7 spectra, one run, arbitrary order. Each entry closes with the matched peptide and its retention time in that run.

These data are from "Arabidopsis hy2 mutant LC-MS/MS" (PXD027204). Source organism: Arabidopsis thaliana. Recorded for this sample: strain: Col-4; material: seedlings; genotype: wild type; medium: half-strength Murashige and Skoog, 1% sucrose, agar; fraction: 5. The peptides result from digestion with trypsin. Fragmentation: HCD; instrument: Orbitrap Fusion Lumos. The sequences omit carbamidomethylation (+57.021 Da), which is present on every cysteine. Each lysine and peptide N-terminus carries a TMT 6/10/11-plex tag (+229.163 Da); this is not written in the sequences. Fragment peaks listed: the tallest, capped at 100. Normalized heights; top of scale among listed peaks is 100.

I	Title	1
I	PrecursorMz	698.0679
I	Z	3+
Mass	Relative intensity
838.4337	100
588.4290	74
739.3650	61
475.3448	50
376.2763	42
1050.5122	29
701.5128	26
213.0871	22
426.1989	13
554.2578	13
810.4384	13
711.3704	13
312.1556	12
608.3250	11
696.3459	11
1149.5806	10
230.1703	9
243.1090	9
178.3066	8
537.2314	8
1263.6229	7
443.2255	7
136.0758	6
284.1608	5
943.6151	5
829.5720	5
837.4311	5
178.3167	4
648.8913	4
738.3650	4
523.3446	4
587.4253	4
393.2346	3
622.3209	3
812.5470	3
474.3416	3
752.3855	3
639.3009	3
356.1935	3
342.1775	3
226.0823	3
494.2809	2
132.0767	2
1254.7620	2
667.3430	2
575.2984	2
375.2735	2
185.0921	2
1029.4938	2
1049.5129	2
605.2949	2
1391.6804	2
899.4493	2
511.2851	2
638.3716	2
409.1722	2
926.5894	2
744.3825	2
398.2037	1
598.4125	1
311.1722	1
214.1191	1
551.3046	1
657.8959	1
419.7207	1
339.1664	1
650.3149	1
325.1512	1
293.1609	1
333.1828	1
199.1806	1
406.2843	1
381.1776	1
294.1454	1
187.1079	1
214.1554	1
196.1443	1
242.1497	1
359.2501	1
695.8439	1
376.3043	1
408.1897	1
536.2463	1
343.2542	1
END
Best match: YTGGMVPDVNQIIVK
Reliability: secure, 99%
Identified fragments:
136.0758 imm(Y)
185.0921 int. PD-CO
213.0871 int. PD
214.1191 int. VN
214.1554 int. QI-CO
230.1703 cleaved tag
242.1497 int. QI
243.1090 int. NQ
312.1556 int. VPD
342.1775 int. VNQ
356.1935 int. NQI
359.2501 y1-NH3
376.2763 y1
393.2346 b1
426.1989 int. PDVN
475.3448 y2
494.2809 b2
551.3046 b3
554.2578 int. PDVNQ
588.4290 y3
608.3250 b4
667.3430 int. PDVNQI
701.5128 y4
711.3704 a5
739.3650 b5
810.4384 a6
812.5470 y5-NH3
829.5720 y5
838.4337 b6
926.5894 y6-NH3
943.6151 y6
1050.5122 b8
1149.5806 b9
1254.7620 y9
1263.6229 b10
1391.6804 b11
RT (min): 90.2

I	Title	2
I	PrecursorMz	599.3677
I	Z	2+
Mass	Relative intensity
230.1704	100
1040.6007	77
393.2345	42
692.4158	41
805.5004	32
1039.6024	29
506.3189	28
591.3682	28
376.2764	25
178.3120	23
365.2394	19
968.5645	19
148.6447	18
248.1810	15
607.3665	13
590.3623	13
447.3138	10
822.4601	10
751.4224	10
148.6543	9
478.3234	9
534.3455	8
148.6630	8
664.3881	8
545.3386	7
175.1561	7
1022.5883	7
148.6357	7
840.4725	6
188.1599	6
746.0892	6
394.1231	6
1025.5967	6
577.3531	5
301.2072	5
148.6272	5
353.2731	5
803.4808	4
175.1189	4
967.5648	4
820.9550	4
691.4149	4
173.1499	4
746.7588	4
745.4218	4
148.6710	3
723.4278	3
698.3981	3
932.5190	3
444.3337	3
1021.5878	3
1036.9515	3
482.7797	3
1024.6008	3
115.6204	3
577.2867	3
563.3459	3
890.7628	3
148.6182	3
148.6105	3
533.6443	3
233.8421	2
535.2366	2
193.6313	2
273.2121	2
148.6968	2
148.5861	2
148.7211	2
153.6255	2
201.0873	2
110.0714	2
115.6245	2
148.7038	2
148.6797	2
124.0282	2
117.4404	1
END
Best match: YLTGSAK
Reliability: secure, 99%
Identified fragments:
230.1704 cleaved tag
365.2394 a1
376.2764 y1
393.2345 b1
447.3138 y2
478.3234 a2
506.3189 b2
534.3455 y3
590.3623 prec-H2O++
591.3682 y4
607.3665 b3
664.3881 b4
692.4158 y5
723.4278 a5
751.4224 b5
805.5004 y6
822.4601 b6
RT (min): 35.4

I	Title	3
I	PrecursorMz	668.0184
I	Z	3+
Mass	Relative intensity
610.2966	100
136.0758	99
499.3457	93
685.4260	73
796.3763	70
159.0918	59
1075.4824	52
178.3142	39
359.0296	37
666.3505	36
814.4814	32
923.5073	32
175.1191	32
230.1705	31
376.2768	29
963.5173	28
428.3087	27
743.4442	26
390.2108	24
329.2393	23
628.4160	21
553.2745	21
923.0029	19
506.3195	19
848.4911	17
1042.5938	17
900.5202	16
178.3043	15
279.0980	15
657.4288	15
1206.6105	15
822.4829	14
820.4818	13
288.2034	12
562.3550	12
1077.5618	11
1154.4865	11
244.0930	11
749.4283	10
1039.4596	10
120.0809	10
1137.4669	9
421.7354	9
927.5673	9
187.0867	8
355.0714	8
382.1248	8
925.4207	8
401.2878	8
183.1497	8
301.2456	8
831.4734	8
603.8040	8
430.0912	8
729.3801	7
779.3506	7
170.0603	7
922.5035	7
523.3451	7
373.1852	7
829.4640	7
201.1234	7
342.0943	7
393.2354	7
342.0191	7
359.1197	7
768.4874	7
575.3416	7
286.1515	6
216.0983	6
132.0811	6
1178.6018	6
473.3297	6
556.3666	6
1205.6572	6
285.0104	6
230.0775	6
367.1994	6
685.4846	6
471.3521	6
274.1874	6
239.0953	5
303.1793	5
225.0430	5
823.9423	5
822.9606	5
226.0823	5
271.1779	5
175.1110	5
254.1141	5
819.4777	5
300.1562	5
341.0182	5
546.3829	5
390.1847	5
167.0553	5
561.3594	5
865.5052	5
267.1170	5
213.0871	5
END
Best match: YICMYDIADQVLLR
Reliability: secure, 99%
Identified fragments:
136.0758 imm(Y)
175.1191 y1
230.1705 cleaved tag
271.1779 y2-NH3
288.2034 y2
300.1562 int. DIA
393.2354 b1
401.2878 y3
506.3195 b2
628.4160 y5
666.3505 b3
743.4442 y6
814.4814 y7
927.5673 y8
1042.5938 y9
1075.4824 b6
1205.6572 y10
Likely co-fragmented peptide: VVAWYDNEWGYSQR (3+, m/z 667.99): y2 303.1793, y3 390.2108, b2 428.3087, b3 499.3457, y4 553.2745, y5 610.2966, b4 685.4260, y6 796.3763, b5 848.4911, y7 925.4207, b6 963.5173, y8 1039.4596, b7 1077.5618, y9 1154.4865, b8 1206.6105
RT (min): 106.3

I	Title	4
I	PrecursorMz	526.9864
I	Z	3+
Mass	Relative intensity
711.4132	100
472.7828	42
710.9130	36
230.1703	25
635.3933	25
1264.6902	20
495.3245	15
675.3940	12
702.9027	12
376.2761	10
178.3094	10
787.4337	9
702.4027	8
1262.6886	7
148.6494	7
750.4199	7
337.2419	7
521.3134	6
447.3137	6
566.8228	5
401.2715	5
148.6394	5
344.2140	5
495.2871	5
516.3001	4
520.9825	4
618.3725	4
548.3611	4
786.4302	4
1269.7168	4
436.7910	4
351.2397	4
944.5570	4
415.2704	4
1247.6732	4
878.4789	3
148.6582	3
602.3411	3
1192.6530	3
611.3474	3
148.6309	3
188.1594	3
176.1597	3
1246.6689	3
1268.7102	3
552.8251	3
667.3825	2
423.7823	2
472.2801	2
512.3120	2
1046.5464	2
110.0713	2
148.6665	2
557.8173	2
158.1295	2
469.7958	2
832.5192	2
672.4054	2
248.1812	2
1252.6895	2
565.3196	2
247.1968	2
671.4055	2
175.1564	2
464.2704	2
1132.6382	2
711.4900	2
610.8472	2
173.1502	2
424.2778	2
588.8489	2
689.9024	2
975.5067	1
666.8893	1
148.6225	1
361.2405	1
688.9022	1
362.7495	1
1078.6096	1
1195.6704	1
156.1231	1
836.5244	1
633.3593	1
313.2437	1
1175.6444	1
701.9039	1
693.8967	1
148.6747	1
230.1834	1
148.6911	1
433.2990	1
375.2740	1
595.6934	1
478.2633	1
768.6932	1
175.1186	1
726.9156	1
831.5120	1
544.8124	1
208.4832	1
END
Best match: NKQDSTAK
Reliability: secure, 99%
Identified fragments:
230.1703 cleaved tag
344.2140 b1
351.2397 b2++
376.2761 y1
415.2704 b3++
447.3137 y2
464.2704 b4-NH3++
472.7828 b4++
516.3001 b5++
520.9825 prec-H2O+++
521.3134 prec-NH3+++
548.3611 y3
557.8173 b6-H2O++
566.8228 b6++
602.3411 b7++
618.3725 y7++
635.3933 y4
750.4199 y5
878.4789 y6
944.5570 b4
1132.6382 b6
RT (min): 13.6

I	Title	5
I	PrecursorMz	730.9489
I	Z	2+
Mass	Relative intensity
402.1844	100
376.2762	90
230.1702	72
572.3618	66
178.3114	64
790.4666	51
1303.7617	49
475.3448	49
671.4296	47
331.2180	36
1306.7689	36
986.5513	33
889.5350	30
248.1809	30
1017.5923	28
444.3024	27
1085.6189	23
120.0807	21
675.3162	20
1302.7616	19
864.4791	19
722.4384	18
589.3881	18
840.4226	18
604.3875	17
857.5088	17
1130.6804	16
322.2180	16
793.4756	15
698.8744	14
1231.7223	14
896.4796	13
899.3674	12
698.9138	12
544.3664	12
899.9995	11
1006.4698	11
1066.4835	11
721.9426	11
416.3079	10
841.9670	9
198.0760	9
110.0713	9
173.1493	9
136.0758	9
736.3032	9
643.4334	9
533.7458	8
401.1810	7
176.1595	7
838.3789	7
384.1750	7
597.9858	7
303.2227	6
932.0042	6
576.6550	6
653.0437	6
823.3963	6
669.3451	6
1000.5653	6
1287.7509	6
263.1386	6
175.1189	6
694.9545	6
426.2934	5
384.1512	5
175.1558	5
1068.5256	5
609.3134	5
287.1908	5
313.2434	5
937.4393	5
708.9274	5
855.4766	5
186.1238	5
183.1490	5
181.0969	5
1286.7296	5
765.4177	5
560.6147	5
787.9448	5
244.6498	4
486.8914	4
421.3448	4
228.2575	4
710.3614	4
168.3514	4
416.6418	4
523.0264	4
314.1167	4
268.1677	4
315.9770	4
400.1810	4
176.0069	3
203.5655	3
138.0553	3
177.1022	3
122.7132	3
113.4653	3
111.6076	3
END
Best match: TIQVWEVK
Reliability: secure, 99%
Identified fragments:
230.1702 cleaved tag
303.2227 a1
331.2180 b1
376.2762 y1
416.3079 a2
426.2934 b2-H2O
444.3024 b2
475.3448 y2
544.3664 a3
572.3618 b3
604.3875 y3
643.4334 a4
671.4296 b4
721.9426 prec-H2O++
722.4384 prec-NH3++
790.4666 y4
857.5088 b5
889.5350 y5
986.5513 b6
1000.5653 y6-NH3
1017.5923 y6
1085.6189 b7
1130.6804 y7
RT (min): 77.3

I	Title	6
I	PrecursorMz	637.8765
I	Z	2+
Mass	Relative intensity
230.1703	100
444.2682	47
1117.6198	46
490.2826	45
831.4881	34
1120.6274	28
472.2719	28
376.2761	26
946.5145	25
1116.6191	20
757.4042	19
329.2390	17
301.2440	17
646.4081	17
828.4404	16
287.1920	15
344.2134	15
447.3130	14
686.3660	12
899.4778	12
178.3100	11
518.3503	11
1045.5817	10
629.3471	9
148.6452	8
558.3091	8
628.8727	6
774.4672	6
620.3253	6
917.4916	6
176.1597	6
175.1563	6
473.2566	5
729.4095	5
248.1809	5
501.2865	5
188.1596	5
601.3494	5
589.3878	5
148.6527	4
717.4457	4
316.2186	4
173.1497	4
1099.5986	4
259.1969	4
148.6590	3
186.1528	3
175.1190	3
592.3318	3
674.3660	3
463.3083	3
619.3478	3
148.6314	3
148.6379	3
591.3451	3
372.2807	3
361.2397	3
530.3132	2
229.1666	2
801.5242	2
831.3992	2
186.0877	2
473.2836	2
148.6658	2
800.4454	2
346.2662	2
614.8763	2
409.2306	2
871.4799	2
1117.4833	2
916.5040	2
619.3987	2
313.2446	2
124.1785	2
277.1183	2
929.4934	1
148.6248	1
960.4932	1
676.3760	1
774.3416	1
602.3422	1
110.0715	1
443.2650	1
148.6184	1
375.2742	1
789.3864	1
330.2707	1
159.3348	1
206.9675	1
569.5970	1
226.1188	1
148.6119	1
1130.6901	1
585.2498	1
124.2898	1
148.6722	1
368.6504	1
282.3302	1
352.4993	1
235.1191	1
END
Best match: VDGGAGAAAK
Reliability: secure, 99%
Identified fragments:
186.0877 int. GGA
230.1703 cleaved tag
301.2440 a1
329.2390 b1
376.2761 y1
444.2682 b2
447.3130 y2
501.2865 b3
518.3503 y3
530.3132 a4
558.3091 b4
589.3878 y4
601.3494 a5
628.8727 prec-H2O++
629.3471 b5
646.4081 y5
686.3660 b6
717.4457 y6
729.4095 a7
757.4042 b7
774.4672 y7
800.4454 a8
828.4404 b8
831.4881 y8
871.4799 a9
899.4778 b9
929.4934 y9-NH3
946.5145 y9
RT (min): 22.0

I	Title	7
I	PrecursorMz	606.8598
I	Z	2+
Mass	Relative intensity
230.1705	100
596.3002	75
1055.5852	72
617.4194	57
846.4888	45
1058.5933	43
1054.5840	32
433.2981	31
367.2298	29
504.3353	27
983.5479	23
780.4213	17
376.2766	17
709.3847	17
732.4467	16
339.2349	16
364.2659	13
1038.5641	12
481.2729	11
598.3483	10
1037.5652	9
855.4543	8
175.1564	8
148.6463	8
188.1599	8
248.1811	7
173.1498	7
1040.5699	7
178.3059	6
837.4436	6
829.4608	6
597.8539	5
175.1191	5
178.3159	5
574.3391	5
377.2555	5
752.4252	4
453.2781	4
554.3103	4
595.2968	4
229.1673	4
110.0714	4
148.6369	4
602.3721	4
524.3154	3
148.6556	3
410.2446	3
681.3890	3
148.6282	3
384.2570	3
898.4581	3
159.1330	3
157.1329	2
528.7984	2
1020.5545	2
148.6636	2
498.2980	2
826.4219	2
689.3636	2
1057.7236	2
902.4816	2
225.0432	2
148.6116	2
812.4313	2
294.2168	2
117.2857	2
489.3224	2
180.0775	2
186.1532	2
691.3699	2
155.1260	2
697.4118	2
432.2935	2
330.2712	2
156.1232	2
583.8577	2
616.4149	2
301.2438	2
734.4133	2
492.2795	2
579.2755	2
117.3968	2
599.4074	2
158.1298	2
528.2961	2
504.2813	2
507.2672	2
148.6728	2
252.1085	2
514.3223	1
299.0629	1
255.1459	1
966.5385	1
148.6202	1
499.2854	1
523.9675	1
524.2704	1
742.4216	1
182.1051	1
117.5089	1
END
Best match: HNDLAGK
Reliability: secure, 99%
Identified fragments:
110.0714 imm(H)
230.1705 cleaved tag
339.2349 a1
367.2298 b1
376.2766 y1
433.2981 y2
453.2781 a2
481.2729 b2
504.3353 y3
579.2755 b3-NH3
596.3002 b3
597.8539 prec-H2O++
598.3483 prec-NH3++
599.4074 y4-H2O
617.4194 y4
681.3890 a4
691.3699 b4-H2O
709.3847 b4
732.4467 y5
752.4252 a5
780.4213 b5
829.4608 y6-NH3
837.4436 b6
846.4888 y6
RT (min): 17.3